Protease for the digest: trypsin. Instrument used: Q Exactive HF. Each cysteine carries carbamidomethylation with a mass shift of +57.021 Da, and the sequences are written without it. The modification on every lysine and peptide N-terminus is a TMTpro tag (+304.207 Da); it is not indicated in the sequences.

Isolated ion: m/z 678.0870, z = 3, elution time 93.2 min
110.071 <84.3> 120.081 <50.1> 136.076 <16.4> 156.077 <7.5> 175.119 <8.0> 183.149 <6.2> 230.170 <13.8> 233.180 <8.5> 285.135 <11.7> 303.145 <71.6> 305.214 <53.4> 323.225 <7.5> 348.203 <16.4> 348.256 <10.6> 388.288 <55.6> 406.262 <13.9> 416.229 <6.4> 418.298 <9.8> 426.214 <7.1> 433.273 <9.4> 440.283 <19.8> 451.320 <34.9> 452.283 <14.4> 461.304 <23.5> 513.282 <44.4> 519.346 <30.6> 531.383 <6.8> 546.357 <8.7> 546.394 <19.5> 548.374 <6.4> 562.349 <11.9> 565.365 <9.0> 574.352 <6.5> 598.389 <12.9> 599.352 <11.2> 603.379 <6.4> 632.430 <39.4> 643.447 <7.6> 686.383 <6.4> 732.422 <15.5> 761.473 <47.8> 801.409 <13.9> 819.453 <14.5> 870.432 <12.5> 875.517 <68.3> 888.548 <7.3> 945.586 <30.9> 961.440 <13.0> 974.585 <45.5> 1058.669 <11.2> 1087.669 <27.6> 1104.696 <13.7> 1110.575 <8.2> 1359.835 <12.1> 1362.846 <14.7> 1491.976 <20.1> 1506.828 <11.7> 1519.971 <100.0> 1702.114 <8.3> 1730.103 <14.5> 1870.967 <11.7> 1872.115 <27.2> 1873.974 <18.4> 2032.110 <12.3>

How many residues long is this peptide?
It contains 12 residues.

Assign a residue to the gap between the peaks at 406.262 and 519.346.
gap=113.084; residue=leucine or isoleucine (L/I); residue mass=113.084

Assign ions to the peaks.
1519.971  b8
110.071  H immonium
303.145  y2
875.517  b5
305.214  intact tag
120.081  F immonium
761.473  b4
974.585  b6
513.282  y4
632.430  b3
945.586  y5
519.346  b2
1087.669  b7
1491.976  a8
546.394  int. LK
348.203  int. PLH
1730.103  b10
406.262  b1
285.135  y2-H2O
1058.669  y6
1702.114  a10
643.447  int. LKP
416.229  y3

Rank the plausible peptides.
TLLENVLKPLHF - 0.99

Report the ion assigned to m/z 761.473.
The peak at m/z 761.473 comes from b4, that is, the first 4 residues (TLLE), charge 1+.